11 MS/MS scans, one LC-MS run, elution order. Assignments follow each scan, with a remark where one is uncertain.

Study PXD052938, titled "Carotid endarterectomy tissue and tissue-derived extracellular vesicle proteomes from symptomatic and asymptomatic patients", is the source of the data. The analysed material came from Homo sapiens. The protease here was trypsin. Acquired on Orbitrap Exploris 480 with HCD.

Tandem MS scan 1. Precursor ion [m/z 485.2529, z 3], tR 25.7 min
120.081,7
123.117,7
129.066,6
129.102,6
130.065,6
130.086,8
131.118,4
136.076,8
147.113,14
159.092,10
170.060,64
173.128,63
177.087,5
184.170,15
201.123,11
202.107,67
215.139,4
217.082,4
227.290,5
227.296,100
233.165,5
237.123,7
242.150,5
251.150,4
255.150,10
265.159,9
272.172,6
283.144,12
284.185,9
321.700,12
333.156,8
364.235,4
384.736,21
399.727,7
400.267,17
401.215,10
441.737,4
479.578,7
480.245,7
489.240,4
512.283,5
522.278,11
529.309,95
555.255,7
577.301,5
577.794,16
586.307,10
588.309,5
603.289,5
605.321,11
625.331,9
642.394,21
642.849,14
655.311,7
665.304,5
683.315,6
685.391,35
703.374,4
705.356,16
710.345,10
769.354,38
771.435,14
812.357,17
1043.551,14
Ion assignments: nothing assigned
Likeliest peptide: unknown

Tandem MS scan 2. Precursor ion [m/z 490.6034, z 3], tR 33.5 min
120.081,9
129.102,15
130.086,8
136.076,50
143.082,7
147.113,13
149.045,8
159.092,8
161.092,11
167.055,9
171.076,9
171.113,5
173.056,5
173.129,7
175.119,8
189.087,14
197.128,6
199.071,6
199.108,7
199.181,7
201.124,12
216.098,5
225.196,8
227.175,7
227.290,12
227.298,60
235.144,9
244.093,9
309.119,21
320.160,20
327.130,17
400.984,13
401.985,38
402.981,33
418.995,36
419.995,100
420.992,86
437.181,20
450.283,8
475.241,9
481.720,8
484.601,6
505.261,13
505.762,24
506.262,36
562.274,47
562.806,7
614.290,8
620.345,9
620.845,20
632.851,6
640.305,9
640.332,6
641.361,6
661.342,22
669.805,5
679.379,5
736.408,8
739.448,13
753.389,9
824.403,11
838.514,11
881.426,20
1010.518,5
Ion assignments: y1 +K 147.113; y7 739.448; y8 +V 838.514; y12^2 641.361; b2 +ST 189.087; y1-18 129.102; y1-17 130.086; y4-17^2 201.124; y12-17^2 632.851; b2-18 171.076; a2 161.092; precursor-18^3 484.601
Likeliest peptide: STQDTVVALHALSK
ID confidence: leaning, 75%

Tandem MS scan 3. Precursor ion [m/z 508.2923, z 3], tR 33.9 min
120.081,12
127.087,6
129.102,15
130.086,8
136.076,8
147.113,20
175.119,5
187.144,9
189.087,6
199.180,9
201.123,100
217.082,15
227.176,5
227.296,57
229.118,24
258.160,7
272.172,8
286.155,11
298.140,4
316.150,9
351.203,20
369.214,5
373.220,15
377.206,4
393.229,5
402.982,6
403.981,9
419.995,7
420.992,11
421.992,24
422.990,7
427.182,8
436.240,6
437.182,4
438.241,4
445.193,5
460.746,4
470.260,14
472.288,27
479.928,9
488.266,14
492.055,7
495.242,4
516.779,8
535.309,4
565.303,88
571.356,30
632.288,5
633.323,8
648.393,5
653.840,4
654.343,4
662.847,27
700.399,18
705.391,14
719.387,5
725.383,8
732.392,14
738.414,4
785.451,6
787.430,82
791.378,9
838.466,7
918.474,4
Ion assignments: y1 +K 147.113; y4 +STT 436.240; y5 +V 535.309; y6 +L 648.393; y7 +H 785.451; y7^2 393.229; y14^2 705.391; b2 +LL 227.176; b8 738.414; b9^2 +H 438.241; y1-18 129.102; y1-17 130.086; a2 199.180
Likeliest peptide: LLSGGNT(-18.01)LHLVSTTK
ID confidence: doubtful, 20%
Competing matches: LLS(-18.01)GGNTLHLVSTTK [doubtful, 15%]

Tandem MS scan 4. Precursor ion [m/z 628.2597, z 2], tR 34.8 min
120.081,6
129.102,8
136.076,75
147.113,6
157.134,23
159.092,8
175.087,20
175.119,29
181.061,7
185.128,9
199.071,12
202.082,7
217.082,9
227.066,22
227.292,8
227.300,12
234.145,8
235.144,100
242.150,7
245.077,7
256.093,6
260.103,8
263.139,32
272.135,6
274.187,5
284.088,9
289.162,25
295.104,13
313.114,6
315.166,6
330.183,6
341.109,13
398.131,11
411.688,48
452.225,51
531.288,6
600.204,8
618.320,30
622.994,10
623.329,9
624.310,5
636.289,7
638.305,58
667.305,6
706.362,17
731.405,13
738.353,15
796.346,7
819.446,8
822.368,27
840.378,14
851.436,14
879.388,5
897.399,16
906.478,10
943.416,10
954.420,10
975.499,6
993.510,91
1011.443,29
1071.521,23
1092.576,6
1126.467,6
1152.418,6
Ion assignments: y1 +R 175.119; y2 +N 289.162; y3 +Y 452.225; y4 +W 638.305; y5 +W(+15.99) 840.378; y6 +G 897.399; y7 +G 954.420; y8 +G 1011.443; y9 +D 1126.467; b2 +ED 245.077; y2-17 272.135; b2-18 227.066; b3-18 284.088; b4-18 341.109; b5-18 398.131; b6-18 600.204; a2 217.082; Imm-Y 136.076; Imm-W 159.092
Likeliest peptide: EDGGGW(+15.99)WYNR
ID confidence: leaning, 75%

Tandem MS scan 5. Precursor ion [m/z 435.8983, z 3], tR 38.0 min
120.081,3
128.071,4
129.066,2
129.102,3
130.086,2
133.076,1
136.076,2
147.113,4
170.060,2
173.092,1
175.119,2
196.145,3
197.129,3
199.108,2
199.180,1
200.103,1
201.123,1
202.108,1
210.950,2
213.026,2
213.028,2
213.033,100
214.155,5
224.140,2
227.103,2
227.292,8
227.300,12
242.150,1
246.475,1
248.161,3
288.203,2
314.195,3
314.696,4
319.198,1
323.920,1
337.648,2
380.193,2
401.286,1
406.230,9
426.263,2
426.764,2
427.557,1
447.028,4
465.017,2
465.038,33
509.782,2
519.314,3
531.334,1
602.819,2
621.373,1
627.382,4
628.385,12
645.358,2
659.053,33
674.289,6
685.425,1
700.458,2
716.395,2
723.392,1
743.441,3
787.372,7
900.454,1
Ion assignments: y1 +K 147.113; y2 +T 248.161; y3 +A 319.198; y4 +S 406.230; y5 +I 519.314; y9^2 509.782; y10^2 +W 602.819; b5 674.289; b5^2 337.648; b6 +L 787.372; b7 +I 900.454; y1-18 129.102; y1-17 130.086
Likeliest peptide: TWRN(+0.98)DLISATK
ID confidence: fairly confident, 85%

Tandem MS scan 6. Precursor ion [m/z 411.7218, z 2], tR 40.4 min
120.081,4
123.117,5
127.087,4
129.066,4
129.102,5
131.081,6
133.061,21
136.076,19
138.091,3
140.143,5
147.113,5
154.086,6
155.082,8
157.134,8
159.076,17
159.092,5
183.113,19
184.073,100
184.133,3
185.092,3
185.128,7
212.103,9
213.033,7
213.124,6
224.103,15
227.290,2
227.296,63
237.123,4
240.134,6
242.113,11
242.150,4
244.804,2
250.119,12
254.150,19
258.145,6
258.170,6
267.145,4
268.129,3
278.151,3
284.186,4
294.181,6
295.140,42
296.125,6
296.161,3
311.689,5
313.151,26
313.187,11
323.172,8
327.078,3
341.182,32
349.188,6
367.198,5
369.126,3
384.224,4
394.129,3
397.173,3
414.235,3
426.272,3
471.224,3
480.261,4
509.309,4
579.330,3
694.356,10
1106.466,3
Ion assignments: y1 +N 133.061; y2 +Y 296.125; y3 +T 397.173; b2 +AI 185.128; b3 +Q 313.187; b4 +L 426.272; b3-17 296.161; b5-18 509.309; a2 157.134; Imm-Y 136.076
Likeliest peptide: AIQLTYN
ID confidence: tentative, 60%

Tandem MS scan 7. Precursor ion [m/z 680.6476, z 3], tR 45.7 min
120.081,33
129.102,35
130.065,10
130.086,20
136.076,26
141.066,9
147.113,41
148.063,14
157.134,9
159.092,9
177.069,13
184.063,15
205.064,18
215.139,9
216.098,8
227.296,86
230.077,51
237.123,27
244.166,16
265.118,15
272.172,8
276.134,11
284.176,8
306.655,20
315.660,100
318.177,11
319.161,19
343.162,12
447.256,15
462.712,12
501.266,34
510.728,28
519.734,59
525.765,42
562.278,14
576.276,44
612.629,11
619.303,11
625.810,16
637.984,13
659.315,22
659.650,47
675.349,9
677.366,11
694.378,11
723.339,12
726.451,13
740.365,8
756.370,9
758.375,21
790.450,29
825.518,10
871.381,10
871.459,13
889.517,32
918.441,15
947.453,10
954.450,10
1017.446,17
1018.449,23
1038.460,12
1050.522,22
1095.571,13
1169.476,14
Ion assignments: y1 +K 147.113; y3 +GD 319.161; y4 +K 447.256; y9 1169.476; y15^2 918.441; y15^3 612.629; b2 +M(+15.99)G 205.064; b7 758.375; b8 +I 871.459; y1-18 129.102; y1-17 130.086; b2-64 141.066; b7-64 694.378; b7-18 740.365; a2 177.069; precursor-64^3 659.315; Imm-W 159.092; precursor-64^3+i 659.650
Likeliest peptide: M(+15.99)GPTELLIEM(+31.99)EDWKGDK
ID confidence: doubtful, 35%
Competing matches: M(+15.99)GPTELLIEMEDW(+31.99)KGDK [doubtful, 5%]

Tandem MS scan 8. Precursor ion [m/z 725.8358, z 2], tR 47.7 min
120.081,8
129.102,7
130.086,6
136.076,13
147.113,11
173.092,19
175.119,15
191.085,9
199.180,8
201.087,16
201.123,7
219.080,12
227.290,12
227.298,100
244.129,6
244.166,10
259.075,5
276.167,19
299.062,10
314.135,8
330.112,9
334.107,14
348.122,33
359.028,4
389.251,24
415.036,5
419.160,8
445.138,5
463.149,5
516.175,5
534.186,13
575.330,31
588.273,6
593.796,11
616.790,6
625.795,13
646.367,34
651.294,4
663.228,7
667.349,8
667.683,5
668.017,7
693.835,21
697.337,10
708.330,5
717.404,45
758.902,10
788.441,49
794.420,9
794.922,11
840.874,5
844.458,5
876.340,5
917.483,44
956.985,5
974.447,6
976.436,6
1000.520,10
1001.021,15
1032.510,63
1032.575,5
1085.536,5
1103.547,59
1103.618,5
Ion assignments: y1 +R 175.119; y2 +T 276.167; y3 +L 389.251; y4 +W 575.330; y5 +A 646.367; y6 +A 717.404; y7 +A 788.441; y8 +Q(+0.98) 917.483; y9 +D 1032.510; y10 +A 1103.547; y11^2 +M(+15.99) 625.795; b2 +AE 201.087; b3 +M(+15.99) 348.122; b4 +A 419.160; b5 +D 534.186; b6 +Q(+0.98) 663.228; b9 +AAA 876.340; y10-18 1085.536; y11-64^2 593.796; y11-18^2 616.790; b3-18 330.112; b5-18 516.175; a2 173.092; precursor-64^2 693.835; internal-M(+15.99)A-28 191.085; internal-M(+15.99)A 219.080; internal-M(+15.99)AD 334.107; internal-EM(+15.99)AD 463.149
Likeliest peptide: AEM(+15.99)ADQ(+0.98)AAAWLTR
ID confidence: confident, 99%

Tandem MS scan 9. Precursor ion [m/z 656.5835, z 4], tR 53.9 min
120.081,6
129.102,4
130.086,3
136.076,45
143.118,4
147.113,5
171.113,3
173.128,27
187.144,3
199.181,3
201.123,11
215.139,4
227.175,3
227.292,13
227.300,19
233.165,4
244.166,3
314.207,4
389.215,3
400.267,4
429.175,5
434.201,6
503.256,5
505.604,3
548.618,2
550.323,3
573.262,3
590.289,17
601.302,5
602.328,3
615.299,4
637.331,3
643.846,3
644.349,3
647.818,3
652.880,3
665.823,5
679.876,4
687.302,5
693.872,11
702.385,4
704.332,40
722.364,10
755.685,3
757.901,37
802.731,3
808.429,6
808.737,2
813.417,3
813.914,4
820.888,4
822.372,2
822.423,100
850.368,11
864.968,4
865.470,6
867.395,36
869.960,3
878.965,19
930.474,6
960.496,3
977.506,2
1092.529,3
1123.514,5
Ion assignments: y1 +K 147.113; y3 +NQ 389.215; y4 +N 503.256; y5 +S 590.289; y6 +N 704.332; y7 +Y 867.395; y7^2 434.201; b2 +SI 201.123; b3 +L 314.207; b11^2 637.331; b12^2 +L 693.872; b13^2 +Q 757.901; b13^3 505.604; b14^2 +E 822.423; b14^3 548.618; b15^2 +I 878.965; b16^2 +Y 960.496; y1-18 129.102; y1-17 130.086; y5-17 573.262; y6-17 687.302; y7-17 850.368; b14-18^2 813.417; b14-17^2 813.914; b15-18^2 869.960; a2 173.128; internal-LT-28 187.144; internal-IL-28 199.181; internal-LT 215.139; internal-IL 227.175; Imm-Y 136.076
Likeliest peptide: SILTHDSSIRYLQEIYNSNNQK
ID confidence: confident, 99%

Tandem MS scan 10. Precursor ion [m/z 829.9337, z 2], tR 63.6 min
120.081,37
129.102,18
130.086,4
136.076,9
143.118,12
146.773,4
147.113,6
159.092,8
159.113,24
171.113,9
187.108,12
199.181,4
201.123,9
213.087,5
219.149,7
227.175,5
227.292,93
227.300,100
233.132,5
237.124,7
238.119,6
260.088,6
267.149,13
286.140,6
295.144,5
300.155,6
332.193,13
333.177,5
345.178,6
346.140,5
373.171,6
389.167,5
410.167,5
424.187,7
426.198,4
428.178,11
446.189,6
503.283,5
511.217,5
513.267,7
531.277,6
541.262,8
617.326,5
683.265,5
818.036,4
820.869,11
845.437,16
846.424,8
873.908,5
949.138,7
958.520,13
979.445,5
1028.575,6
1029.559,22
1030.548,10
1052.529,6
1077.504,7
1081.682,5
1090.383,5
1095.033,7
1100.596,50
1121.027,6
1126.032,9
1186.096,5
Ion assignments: y1 +K 147.113; y3 +AN(+0.98) 333.177; y5 +AV 503.283; y6 +N 617.326; y8 +DL 845.437; y9 +L 958.520; y10 +A 1029.559; y11 +A 1100.596; b2 +SV 187.108; b4 +SD 389.167; b5 +G 446.189; y1-18 129.102; y1-17 130.086; b5-18 428.178; b6-18 541.262; a2 159.113; internal-SDG 260.088; internal-DGI 286.140; internal-ALD 300.155; internal-SDGI 373.171
Likeliest peptide: SVSDGIAALDLNAVAN(+0.98)K
ID confidence: leaning, 75%
Competing matches: SVSDGIAALDLN(+0.98)AVANK [doubtful, 15%]

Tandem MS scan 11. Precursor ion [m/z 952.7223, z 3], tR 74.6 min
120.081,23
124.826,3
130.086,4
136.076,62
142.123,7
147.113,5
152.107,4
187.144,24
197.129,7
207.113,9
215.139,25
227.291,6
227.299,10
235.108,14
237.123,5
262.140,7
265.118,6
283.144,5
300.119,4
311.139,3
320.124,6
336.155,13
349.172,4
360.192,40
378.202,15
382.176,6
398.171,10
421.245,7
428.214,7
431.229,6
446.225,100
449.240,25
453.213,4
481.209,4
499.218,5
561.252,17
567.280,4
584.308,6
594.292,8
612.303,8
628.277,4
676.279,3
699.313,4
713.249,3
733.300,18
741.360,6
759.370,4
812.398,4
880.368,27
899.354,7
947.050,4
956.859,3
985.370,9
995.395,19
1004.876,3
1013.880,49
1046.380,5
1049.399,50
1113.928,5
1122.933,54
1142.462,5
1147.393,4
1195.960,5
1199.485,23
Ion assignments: y1 +K 147.113; y2 +D 262.140; y3 +S 349.172; y4 +P 446.225; y5 +D 561.252; y6 +D 676.279; y7 +G 733.300; y8 +F 880.368; y9 +D 995.395; y10 +F 1142.462; y11 +G 1199.485; y17^2 899.354; y18^2 +D 956.859; y19^2 +G 985.370; y20^2 +G 1013.880; y21^2 +A 1049.399; y22^2 +F 1122.933; b2 +LT 215.139; b3 +Y 378.202; b4 +A 449.240; b5 +Y 612.303; b6 +F 759.370; y1-17 130.086; y4-18 428.214; y20-18^2 1004.876; y22-18^2 1113.928; y23-17^2 1195.960; b2-18 197.129; b3-18 360.192; b4-18 431.229; b5-18 594.292; b6-18 741.360; b7-18 812.398; a2 187.144; a4 421.245; a5 584.308; precursor-17^3 947.050; internal-YA-28 207.113; internal-YA 235.108; internal-TY-28 237.123; internal-TY 265.118; internal-YF-28 283.144; internal-DPS 300.119; internal-YF 311.139; internal-GFD 320.124; internal-TYA 336.155; internal-AYF 382.176; internal-YAY 398.171; internal-AYFA 453.213; internal-TYAY 499.218; Imm-F 120.081; Imm-Y 136.076
Likeliest peptide: LTYAYFAGGDAGDAFDGFDFGDDPSDK plus a sodium ion in place of a proton (+21.982 Da), site not determined
ID confidence: fairly confident, 90%